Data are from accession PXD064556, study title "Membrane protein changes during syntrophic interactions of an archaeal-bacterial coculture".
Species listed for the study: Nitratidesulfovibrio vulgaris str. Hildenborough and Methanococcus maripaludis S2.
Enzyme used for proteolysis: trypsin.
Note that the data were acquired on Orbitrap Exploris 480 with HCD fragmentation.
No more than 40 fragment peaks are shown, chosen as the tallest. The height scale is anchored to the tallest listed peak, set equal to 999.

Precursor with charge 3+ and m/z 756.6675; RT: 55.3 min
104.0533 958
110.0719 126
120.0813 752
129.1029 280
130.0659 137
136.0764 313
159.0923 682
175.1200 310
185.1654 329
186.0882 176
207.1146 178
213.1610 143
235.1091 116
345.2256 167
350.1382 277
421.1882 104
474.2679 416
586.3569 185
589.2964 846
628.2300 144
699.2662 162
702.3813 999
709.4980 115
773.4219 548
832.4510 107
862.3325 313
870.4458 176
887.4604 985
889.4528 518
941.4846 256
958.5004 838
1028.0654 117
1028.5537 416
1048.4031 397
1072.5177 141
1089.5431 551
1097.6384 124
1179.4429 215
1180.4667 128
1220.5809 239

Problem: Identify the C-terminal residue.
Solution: R (arginine).

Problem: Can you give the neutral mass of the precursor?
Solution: Taking the proton mass 1.00728 off the m/z and then multiplying by 3 gives 2266.981 Da.

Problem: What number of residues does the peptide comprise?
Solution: 19 residues.

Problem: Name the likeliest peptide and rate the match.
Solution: FSDYDAYWMMANAIDEAVR
Confidence: 99%

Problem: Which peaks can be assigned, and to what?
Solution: {"y1": 175.1200, "y3": 345.2256, "y4": 474.2679, "y5": 589.2964, "y6": 702.3813, "y7": 773.4219, "y8": 887.4604, "y9": 958.5004, "y10": 1089.5431, "y11": 1220.5809, "b2": 235.1091, "b3": 350.1382, "b5": 628.2300, "b6": 699.2662, "b7": 862.3325, "b8": 1048.4031, "b9": 1179.4429, "y8-NH3": 870.4458, "y9-NH3": 941.4846, "y10-NH3": 1072.5177, "a2": 207.1146, "internal AN": 186.0882, "internal AYW": 421.1882, "imm M": 104.0533, "imm F": 120.0813, "imm Y": 136.0764, "imm W": 159.0923}

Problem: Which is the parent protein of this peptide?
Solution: Phosphoribosylformylglycinamidine synthase subunit PurL (purL, Q726B8, Nitratidesulfovibrio vulgaris), residues 528 to 546.

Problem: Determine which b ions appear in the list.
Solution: b2, b3, b5, b6, b7, b8 and b9.